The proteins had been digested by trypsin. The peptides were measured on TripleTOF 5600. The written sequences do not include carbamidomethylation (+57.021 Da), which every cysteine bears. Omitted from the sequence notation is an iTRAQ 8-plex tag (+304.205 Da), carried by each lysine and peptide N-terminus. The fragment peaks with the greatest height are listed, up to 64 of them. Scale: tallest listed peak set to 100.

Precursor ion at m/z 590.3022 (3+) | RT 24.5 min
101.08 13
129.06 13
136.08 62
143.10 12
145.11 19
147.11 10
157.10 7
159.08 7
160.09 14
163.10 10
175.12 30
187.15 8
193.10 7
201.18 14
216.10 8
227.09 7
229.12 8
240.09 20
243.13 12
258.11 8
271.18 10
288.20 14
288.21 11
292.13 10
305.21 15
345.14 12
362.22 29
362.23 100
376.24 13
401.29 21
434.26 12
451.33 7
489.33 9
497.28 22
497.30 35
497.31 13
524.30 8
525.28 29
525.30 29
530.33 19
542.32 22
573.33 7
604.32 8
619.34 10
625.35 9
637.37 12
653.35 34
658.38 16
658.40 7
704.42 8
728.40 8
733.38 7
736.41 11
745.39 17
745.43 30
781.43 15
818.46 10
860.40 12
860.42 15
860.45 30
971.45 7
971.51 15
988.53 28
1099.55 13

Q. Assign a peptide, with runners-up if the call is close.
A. GYQQQDSQELLR (prob. 0.99)

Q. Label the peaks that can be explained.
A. 136.08 Y immonium | 175.12 y(1) | 216.10 int. SQ | 258.11 int. QE | 271.18 y(2)-NH3 | 288.20 y(2) | 292.13 int. YQ | 362.23 b(1) | 401.29 y(3) | 497.30 a(2) | 525.30 b(2) | 530.33 y(4) | 625.35 a(3) | 653.35 b(3) | 658.38 y(5) | 728.40 y(6)-NH3 | 745.43 y(6) | 781.43 b(4) | 860.45 y(7) | 1099.55 y(9)-NH3

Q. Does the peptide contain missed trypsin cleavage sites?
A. None were missed.

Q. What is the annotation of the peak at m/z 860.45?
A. The ion y(7) accounts for m/z 860.45: the last 7 residues (DSQELLR), charge 1+.

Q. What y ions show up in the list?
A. y1, y2, y3, y4, y5, y6 and y7.

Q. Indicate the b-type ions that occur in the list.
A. b1, b2, b3 and b4.